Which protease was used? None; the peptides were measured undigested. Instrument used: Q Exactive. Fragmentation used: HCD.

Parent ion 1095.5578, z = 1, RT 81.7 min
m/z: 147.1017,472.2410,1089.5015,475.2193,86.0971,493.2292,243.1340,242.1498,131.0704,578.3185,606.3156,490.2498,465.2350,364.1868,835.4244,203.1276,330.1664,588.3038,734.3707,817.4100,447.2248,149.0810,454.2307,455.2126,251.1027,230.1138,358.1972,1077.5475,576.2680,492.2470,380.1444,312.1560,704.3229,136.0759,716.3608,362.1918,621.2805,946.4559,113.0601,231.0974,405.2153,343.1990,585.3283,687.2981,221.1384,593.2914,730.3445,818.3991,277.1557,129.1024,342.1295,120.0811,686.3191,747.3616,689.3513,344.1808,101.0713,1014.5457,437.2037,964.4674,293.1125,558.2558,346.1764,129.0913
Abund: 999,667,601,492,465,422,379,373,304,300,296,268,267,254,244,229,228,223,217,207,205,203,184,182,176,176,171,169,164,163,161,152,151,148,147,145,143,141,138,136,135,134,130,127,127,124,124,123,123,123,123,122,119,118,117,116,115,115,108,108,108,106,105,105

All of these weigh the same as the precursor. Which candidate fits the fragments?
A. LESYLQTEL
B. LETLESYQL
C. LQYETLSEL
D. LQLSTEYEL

The peptide is LESYLQTEL (A). In terms of matched b and y ions, the counts are 9 for A, 3 for B, 4 for C and 3 for D.

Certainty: very high
Fragment annotation: 86.0971 -> imm L/I, 101.0713 -> imm Q, 136.0759 -> imm Y, 243.1340 -> b2, 330.1664 -> b3, 343.1990 -> int. LQT, 344.1808 -> y3-H2O, 346.1764 -> int. SYL-H2O, 362.1918 -> y3, 364.1868 -> int. SYL, 380.1444 -> int. ESY, 405.2153 -> int. YLQ, 465.2350 -> a4, 472.2410 -> y4-H2O, 475.2193 -> b4-H2O, 490.2498 -> y4, 492.2470 -> int. SYLQ, 493.2292 -> b4, 578.3185 -> a5, 585.3283 -> y5-H2O, 588.3038 -> b5-H2O, 606.3156 -> b5, 716.3608 -> b6-H2O, 734.3707 -> b6, 817.4100 -> b7-H2O, 818.3991 -> b7-NH3, 835.4244 -> b7, 946.4559 -> b8-H2O, 964.4674 -> b8, 1077.5475 -> prec-H2O